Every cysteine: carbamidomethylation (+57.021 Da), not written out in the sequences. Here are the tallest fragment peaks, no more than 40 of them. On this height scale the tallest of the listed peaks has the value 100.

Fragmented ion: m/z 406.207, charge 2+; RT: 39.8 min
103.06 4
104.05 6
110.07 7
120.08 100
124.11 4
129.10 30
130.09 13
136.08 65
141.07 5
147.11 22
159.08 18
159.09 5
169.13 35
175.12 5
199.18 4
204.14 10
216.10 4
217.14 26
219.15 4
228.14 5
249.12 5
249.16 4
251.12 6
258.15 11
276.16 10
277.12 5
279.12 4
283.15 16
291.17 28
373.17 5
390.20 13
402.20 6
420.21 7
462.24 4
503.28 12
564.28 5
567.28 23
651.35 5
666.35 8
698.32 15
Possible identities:
  IMFESGK: firm
Formula: C36H58N8O11S
Theoretical neutral mass: 810.3946 Da
Share of listed intensity explained: 54%
Protein match: Vacuolar membrane protease (CAALFM_C604650WA, Q59RF7)
Species: Candida albicans
Precursor neutral mass: 810.399 Da
Stretches of unproven order: none
Peak identities:
104.05 → imm. M
120.08 → imm. F
129.10 → y1-H2O
130.09 → y1-NH3
147.11 → y1
204.14 → y2
217.14 → a2
249.12 → FE-CO internal
251.12 → MF-CO internal
277.12 → FE internal
279.12 → MF internal
291.17 → y3
402.20 → y4-H2O
420.21 → y4
567.28 → y5
698.32 → y6

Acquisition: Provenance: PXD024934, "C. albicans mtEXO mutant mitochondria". Sample origin: Candida albicans. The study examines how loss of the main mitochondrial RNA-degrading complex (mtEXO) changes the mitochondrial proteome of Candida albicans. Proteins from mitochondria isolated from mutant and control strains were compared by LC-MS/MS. Enzyme: trypsin. Instrument: LTQ Orbitrap Elite (fragmentation by HCD).